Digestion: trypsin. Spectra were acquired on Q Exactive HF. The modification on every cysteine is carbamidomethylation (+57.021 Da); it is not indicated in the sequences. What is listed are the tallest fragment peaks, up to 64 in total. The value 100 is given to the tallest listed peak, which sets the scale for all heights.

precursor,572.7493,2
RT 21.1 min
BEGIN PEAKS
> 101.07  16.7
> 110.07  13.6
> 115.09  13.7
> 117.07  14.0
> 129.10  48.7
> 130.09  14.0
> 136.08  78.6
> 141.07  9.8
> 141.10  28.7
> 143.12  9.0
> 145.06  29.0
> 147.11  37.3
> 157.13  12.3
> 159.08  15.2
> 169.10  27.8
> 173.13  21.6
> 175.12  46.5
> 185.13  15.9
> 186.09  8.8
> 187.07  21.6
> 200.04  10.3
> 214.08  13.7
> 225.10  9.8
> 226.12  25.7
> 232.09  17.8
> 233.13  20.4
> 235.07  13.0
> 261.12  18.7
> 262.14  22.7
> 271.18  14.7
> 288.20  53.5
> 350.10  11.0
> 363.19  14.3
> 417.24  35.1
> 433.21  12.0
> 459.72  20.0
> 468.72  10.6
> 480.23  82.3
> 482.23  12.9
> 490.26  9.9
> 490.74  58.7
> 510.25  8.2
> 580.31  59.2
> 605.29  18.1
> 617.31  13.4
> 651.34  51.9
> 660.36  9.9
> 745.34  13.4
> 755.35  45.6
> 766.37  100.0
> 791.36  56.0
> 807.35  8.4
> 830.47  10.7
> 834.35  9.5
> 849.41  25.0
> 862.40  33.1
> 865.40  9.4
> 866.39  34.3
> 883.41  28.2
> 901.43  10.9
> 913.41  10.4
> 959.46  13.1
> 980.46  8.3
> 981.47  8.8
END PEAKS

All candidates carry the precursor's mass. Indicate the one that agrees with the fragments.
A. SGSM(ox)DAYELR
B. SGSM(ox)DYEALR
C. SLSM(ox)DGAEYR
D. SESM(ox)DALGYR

Best fit: A
Matched b and y ions: 9 for A, 7 for B, 1 for C and 1 for D.

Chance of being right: 99%
Fragment matches:
117.07 → a2
136.08 → imm. Y
145.06 → b2
175.12 → y1
214.08 → b3-H2O
232.09 → b3
271.18 → y2-NH3
288.20 → y2
350.10 → int. SM(ox)D
417.24 → y3
580.31 → y4
651.34 → y5
766.37 → y6
849.41 → y7-CH4SO
913.41 → y7